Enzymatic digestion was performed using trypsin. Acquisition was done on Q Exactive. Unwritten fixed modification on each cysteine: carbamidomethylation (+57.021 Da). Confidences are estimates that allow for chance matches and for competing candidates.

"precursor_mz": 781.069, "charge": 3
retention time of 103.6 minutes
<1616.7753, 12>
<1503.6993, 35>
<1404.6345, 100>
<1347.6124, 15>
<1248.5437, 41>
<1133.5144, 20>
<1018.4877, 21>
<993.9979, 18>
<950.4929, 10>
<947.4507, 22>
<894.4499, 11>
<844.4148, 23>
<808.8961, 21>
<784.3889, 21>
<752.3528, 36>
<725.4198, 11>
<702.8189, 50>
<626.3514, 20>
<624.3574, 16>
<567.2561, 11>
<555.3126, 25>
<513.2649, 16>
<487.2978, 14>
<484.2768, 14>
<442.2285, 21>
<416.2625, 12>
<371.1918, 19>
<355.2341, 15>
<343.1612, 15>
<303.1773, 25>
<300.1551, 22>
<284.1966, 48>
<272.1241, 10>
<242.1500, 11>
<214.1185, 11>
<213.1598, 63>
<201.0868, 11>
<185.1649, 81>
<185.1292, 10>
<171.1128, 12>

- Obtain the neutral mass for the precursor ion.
  By the relation M = (m/z − 1.00728) × 3, M is 2340.185 Da.

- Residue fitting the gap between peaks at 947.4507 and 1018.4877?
  Peak-to-peak difference 71.0370; matches alanine (A), residue mass 71.0371.

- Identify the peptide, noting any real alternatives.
  LVAAAEVALVGVDDAYCHAIGAR - 0.99

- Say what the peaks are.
  171.1128 → internal VA
185.1292 → internal AL
185.1649 → a2
201.0868 → internal AE
213.1598 → b2
214.1185 → internal AAA
242.1500 → internal VAA
272.1241 → internal AAE
284.1966 → b3
300.1551 → internal AEV
303.1773 → y3
343.1612 → internal AAAE
355.2341 → b4
371.1918 → internal AAEV
416.2625 → y4
487.2978 → y5
555.3126 → b6
567.2561 → y10++
624.3574 → y6
702.8189 → y13++
725.4198 → b8
752.3528 → y14++
784.3889 → y7
808.8961 → y15++
844.4148 → y16++
947.4507 → y8
1018.4877 → y9
1133.5144 → y10
1248.5437 → y11
1347.6124 → y12
1404.6345 → y13
1503.6993 → y14
1616.7753 → y15